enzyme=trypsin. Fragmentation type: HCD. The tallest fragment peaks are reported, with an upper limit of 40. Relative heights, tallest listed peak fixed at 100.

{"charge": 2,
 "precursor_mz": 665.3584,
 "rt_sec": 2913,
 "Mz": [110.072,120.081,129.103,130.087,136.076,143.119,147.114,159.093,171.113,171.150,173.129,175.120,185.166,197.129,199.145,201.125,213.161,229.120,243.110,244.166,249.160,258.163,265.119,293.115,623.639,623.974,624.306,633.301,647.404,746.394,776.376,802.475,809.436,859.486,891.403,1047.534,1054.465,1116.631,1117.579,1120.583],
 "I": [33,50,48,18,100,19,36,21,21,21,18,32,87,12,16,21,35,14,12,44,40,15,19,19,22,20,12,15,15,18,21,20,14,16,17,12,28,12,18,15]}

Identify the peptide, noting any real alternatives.
LVEEIISNGMPK
Confidence: 99%
Not ruled out: none close

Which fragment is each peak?
| m/z | ion |
|---|---|
| 129.103 | y1-18 |
| 130.087 | y1-17 |
| 147.114 | y1 |
| 185.166 | a2 |
| 213.161 | b2 |
| 244.166 | y2 |
| 633.301 | y6 |
| 746.394 | y7 |
| 859.486 | y8 |
| 1117.579 | y10 |